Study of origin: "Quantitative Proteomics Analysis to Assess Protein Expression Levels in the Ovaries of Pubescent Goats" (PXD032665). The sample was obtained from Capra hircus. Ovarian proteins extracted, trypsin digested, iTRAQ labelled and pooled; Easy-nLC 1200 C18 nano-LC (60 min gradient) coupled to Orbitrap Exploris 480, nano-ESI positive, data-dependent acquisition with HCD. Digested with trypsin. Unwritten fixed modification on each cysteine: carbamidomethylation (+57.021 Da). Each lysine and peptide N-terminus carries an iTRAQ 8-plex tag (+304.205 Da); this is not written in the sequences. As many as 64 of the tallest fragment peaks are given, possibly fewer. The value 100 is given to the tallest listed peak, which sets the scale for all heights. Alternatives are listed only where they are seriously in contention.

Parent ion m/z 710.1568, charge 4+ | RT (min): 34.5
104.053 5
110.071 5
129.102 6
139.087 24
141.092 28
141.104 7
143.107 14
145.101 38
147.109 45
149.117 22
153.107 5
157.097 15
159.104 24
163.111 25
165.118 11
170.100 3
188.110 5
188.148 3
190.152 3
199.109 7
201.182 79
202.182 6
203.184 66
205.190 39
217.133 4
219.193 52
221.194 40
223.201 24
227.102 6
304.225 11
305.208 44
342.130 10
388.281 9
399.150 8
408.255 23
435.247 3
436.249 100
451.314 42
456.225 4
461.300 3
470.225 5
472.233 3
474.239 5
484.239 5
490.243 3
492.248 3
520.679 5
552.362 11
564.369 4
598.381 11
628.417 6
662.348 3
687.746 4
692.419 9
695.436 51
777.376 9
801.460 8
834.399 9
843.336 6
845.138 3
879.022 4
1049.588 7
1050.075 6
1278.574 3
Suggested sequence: MPEDGLSEDKKPFK [0.99]
Modified residues: only the fixed ones; Molecular formula: C99[13C]28H209N29[15N]4O36S; Calculated mass: 2836.6079 Da; Explained intensity: 32%; Neutral mass: 2836.598 Da; Residues the ladder does not order: P2-E3, L6-D9
Explained peaks:
104.053 5 imm M
110.071 5 unknown
129.102 6 unknown
139.087 24 unknown
141.092 28 unknown
141.104 7 unknown
143.107 14 unknown
145.101 38 unknown
147.109 45 unknown
149.117 22 unknown
153.107 5 unknown
157.097 15 unknown
159.104 24 unknown
163.111 25 unknown
165.118 11 unknown
170.100 3 unknown
188.110 5 unknown
188.148 3 unknown
190.152 3 unknown
199.109 7 unknown
201.182 79 unknown
202.182 6 unknown
203.184 66 unknown
205.190 39 unknown
217.133 4 unknown
219.193 52 unknown
221.194 40 unknown
223.201 24 unknown
227.102 6 unknown
304.225 11 unknown
305.208 44 intact tag
342.130 10 int(PED)
388.281 9 unknown
399.150 8 int(PEDG)
408.255 23 a1
435.247 3 unknown
436.249 100 b1
451.314 42 y1
456.225 4 unknown
461.300 3 unknown
470.225 5 unknown
472.233 3 unknown
474.239 5 unknown
484.239 5 unknown
490.243 3 unknown
492.248 3 unknown
520.679 5 y5+++
552.362 11 unknown
564.369 4 y4++
598.381 11 y2
628.417 6 unknown
662.348 3 b3
687.746 4 y10+++
692.419 9 unknown
695.436 51 y3
777.376 9 b4
801.460 8 y13+++
834.399 9 b5
843.336 6 unknown
845.138 3 unknown
879.022 4 unknown
1049.588 7 unknown
1050.075 6 unknown
1278.574 3 b9